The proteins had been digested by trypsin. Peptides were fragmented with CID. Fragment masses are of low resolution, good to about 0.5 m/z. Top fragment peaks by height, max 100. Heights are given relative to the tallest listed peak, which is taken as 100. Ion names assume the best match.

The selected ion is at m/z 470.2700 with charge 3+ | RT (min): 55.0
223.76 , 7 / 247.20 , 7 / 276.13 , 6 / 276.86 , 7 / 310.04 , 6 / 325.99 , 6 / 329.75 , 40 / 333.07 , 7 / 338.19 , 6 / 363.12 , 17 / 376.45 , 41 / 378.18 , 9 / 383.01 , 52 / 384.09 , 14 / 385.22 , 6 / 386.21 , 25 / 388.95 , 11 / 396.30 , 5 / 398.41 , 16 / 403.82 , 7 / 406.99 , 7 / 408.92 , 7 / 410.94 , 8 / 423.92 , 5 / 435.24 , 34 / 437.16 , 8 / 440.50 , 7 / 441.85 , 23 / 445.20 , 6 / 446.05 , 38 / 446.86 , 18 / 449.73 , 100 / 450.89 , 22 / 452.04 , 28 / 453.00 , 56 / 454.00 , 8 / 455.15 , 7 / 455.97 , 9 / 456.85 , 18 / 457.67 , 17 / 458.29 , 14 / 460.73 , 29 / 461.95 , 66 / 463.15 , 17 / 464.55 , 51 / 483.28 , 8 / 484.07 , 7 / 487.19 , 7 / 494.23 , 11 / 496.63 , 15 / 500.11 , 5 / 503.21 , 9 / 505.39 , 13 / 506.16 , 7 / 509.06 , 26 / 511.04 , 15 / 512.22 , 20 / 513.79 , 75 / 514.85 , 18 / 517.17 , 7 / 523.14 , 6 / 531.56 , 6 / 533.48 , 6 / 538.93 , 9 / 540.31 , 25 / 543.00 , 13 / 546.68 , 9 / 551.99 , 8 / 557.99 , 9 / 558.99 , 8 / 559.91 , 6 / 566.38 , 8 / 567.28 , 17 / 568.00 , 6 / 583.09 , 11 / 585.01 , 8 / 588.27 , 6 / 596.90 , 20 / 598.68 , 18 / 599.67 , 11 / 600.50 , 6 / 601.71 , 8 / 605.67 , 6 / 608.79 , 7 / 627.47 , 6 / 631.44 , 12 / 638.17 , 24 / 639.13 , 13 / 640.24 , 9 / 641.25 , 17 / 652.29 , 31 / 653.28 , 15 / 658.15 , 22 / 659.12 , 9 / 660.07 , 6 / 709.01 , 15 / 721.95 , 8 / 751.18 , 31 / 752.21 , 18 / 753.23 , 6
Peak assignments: y3 = 325.99 | y4 = 383.01 | y5 = 511.04 | y6 = 658.15 | y6(2+) = 329.75 | y7(2+) = 386.21 | b6 = 638.17 | b7 = 751.18 | b7(2+) = 376.45 | b8(2+) = 449.73 | b9(2+) = 513.79 | b11(2+) = 598.68 | y4 M+1 = 384.09 | b6 M+1 = 639.13 | y6 M+1 = 659.12 | b7 M+1 = 752.21
Putative peptide: KIEAPVLFQGIGH - 0.99
Mods: none
Molecular formula: C66H105N17O17
Error: +0.5 ppm
Matched intensity: 31%
Neutral mass: 1407.788 Da
Cleavage: one end was not made by the enzyme
Order taken from the database: K1-V6, G12-H13